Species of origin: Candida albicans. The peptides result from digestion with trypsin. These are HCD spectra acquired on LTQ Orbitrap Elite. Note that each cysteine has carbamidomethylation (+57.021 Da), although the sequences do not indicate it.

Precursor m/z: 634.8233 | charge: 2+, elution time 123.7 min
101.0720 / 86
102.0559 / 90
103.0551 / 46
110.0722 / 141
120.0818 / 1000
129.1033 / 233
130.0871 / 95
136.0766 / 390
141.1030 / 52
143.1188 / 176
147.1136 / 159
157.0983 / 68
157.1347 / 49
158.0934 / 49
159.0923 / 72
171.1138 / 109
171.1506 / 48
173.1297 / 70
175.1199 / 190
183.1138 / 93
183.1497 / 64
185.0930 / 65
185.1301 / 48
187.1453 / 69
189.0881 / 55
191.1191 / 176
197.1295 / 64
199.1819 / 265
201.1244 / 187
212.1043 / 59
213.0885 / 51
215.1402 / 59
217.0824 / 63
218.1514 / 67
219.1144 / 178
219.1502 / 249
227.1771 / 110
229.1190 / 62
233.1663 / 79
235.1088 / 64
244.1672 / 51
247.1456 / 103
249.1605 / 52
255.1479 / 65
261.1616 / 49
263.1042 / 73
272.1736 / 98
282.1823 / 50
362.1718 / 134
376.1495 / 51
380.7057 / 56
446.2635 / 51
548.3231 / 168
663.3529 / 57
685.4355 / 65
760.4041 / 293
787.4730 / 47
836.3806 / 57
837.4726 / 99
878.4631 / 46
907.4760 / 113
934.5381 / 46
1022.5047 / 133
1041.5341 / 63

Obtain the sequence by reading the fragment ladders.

Converting the precursor at m/z 634.8233 (2+) to neutral mass gives 1267.632 Da.

y series from the C-terminal end, starting value H2O + H+ (19.018):
y1 175.1199: +156.1021 = R
y2 272.1736: +97.0537 = P
y4 548.3231: +276.1495 = possibly L/I + Y (order not shown)
y5 663.3529: +115.0298 = D
y6 760.4041: +97.0512 = P
y7 907.4760: +147.0719 = F
y8 1022.5047: +115.0287 = D
The gap from the last y ion to the whole peptide (MH+) is 246.13, which corresponds to possibly F + V (order not shown)

b series from the N-terminal end, starting value H+ (1.007):
b2 247.1456: +246.1383 = possibly F + V (order not shown)
b3 362.1718: +115.0262 = D

From these steps alone: [246.1383]DFPD[276.1495]PR.

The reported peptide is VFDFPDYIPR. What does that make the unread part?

VF accounts for the 246.1383 gap (calc. 246.137).
YI accounts for the 276.1495 gap (calc. 276.147).
The whole peptide comes to 1267.624 Da, against 1267.632 measured.

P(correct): 99%
Interpreted peaks: {"120.0818": "F immonium", "136.0766": "Y immonium", "158.0934": "y_1-NH3", "175.1199": "y_1", "185.0930": "PD-CO internal", "213.0885": "PD internal", "219.1502": "a_2", "235.1088": "FD-CO internal", "247.1456": "b_2", "255.1479": "y_2-NH3", "263.1042": "FD internal", "272.1736": "y_2", "362.1718": "b_3", "380.7057": "y_6 2+", "548.3231": "y_4", "663.3529": "y_5", "760.4041": "y_6", "907.4760": "y_7", "1022.5047": "y_8"}